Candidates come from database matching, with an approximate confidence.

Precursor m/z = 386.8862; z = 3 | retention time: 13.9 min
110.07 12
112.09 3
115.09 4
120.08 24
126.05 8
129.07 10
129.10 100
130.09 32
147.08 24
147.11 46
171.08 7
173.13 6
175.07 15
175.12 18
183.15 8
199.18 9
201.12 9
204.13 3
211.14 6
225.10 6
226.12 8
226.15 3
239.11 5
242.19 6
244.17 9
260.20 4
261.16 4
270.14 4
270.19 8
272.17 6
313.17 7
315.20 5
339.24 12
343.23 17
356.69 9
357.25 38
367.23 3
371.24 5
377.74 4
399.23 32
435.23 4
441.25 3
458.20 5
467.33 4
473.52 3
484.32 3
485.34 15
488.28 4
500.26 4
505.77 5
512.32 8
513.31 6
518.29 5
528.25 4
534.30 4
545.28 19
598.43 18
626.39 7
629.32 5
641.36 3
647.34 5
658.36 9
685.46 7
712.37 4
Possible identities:
  RIEIEENKK	high
Modifications: none
Mass error: -3.2 ppm
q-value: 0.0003
Protein match: E3 ubiquitin-protein ligase RNF10 (RNF10, Q8N5U6)
Species: Homo sapiens
Stretches of unproven order: R1-I2, E6-K8
Matched peaks:
y1-H2O: 129.10
y1: 147.11
b3: 399.23
y1-NH3: 130.09
b4: 512.32
b2: 270.19
y4: 518.29
y5: 647.34
a3: 371.24
y5-H2O: 629.32
a4: 484.32
b5: 641.36
imm R-NH3: 112.09

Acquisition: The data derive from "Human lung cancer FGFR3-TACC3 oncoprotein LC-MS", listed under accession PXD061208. Species of origin: Homo sapiens. Recorded for this sample: strain: A549; material: cell lysate immunoprecipitate; genotype: FGFR3 overexpression; extract: anti-FLAG immunoprecipitation. Protein digestion was performed with trypsin. Measured on Orbitrap Exploris 480 (HCD).